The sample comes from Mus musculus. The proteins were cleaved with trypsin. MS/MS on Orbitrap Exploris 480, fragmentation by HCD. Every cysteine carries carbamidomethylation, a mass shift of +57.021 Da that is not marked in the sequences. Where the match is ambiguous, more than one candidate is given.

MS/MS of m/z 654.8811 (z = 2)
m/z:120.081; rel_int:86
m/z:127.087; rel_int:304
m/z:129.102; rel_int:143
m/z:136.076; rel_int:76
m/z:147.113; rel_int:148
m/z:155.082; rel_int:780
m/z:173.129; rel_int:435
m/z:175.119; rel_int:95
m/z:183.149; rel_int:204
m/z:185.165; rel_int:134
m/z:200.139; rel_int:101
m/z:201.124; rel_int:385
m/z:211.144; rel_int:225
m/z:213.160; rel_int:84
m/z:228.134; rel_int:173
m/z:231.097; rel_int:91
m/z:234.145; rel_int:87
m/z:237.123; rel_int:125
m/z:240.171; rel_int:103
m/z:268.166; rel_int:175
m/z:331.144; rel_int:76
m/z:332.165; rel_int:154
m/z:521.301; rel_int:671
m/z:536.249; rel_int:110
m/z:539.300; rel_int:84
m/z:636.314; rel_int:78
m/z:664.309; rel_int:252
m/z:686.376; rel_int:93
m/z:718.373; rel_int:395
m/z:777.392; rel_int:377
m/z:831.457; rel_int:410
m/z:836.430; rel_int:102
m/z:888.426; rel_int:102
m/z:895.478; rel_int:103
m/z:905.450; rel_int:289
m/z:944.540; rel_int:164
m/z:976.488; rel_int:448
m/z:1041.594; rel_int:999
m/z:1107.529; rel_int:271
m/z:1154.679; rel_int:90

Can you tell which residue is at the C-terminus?
K (lysine).

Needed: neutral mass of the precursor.
The m/z less the proton mass (1.00728), all multiplied by 2, is 1307.748 Da.

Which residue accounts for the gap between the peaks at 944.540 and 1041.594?
Measured gap 97.054 versus residue mass 97.053: a match to proline (P).

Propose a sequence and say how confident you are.
GPLPLLGQSEAVK
Est. probability: 99%

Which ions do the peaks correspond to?
127.087: a2, 129.102: y1-H2O, 147.113: y1, 155.082: b2, 183.149: PL-CO internal, 211.144: PL internal, 240.171: a3, 268.166: b3, 521.301: y10++, 718.373: y7, 831.457: y8, 944.540: y9, 1041.594: y10, 1154.679: y11
Likely co-fragmented peptide: SLMAQLQETMR (2+), giving 175.119: y1, 201.124: b2, 332.165: b3, 536.249: y4, 664.309: y5, 777.392: y6, 905.450: y7, 976.488: y8, 1107.529: y9